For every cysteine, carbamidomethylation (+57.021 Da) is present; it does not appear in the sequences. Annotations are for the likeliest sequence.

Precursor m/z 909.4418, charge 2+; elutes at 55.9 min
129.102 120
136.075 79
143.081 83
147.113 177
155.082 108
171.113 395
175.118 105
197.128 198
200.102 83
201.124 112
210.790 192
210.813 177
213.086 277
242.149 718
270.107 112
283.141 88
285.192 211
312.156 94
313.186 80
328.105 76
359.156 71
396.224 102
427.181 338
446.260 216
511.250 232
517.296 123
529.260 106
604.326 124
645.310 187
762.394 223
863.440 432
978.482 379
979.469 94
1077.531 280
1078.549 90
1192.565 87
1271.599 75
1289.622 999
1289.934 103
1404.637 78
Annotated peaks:
147.113,y1 +K
446.260,y4 +GLE
517.296,y5 +A
604.326,y6 +S
762.394,y8 +GT
863.440,y9 +T
978.482,y10 +D
1077.531,y11 +V
1192.565,y12 +D
1289.622,y13 +P
645.310,y13++
1404.637,y14 +D
171.113,b2 +LG
242.149,b3 +A
313.186,b4 +A
529.260,b6 +TD
129.102,y1-H2O
1271.599,y13-H2O
396.224,b5-H2O
511.250,b6-H2O
285.192,a4
143.081,int AA
200.102,int GAA
213.086,int DP
312.156,int PDV
359.156,int AATD
427.181,int DPDV
979.469,y10 13C
1078.549,y11 13C
Candidate: LGAATDPDVDTGTSAGLEK [99%]
Bond coverage: 14 of 18; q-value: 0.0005; Precursor neutral mass: 1816.869 Da; Order not shown by the fragments: L1-G2, G12-T13, G16-E18

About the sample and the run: Recorded for this sample: organism: human gut metagenome; material: feces. Digested with trypsin. Instrument: Q Exactive HF.